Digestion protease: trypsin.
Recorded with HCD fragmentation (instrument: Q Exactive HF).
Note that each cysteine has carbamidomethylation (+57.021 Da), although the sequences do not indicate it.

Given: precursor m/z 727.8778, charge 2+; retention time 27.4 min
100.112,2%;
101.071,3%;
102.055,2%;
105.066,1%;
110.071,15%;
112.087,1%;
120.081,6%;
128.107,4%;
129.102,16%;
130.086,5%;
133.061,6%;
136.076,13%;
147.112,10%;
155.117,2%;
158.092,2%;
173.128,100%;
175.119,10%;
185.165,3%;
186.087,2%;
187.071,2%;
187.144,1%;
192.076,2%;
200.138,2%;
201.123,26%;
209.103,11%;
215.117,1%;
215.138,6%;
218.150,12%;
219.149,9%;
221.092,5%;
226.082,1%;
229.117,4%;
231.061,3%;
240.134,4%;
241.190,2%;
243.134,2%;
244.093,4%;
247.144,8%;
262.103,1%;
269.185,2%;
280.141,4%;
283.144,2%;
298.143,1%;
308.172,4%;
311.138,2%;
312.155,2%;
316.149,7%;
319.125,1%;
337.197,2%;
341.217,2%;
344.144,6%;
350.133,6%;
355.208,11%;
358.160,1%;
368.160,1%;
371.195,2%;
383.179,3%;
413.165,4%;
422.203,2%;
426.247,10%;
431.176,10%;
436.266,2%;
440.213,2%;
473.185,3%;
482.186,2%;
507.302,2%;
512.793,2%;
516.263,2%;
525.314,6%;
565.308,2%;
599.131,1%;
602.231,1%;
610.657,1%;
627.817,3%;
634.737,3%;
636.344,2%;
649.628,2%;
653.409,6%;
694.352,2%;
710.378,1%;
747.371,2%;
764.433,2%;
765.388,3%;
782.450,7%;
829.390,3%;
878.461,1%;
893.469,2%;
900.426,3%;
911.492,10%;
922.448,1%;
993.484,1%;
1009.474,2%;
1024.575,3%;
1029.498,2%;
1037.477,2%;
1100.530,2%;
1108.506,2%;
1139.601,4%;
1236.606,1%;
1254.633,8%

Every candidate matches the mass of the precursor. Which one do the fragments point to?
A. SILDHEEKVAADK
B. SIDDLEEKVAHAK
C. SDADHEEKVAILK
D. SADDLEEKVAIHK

SIDDLEEKVAHAK, choice B.

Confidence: 99%
Peak identities:
173.128 → a2
201.123 → b2
129.102 → y1-H2O
110.071 → Imm-H
218.150 → y2
209.103 → AH internal
355.208 → y3
426.247 → y4
147.112 → y1
431.176 → b4
911.492 → y8
1254.633 → y11
782.450 → y7
316.149 → b3
525.314 → y5
344.144 → IDD internal
653.409 → y6
215.138 → LE-CO internal
130.086 → y1-NH3
308.172 → VAH internal
280.141 → AHA internal
1139.601 → y10
413.165 → b4-H2O
229.117 → ID internal
1024.575 → y9
231.061 → DD internal
627.817 → y11++
473.185 → DDLE internal
243.134 → LE internal
764.433 → y7-H2O
512.793 → y9++
436.266 → KVAH internal
102.055 → Imm-E
200.138 → y2-H2O
337.197 → y3-H2O
1029.498 → b9
358.160 → DLE internal
298.143 → b3-H2O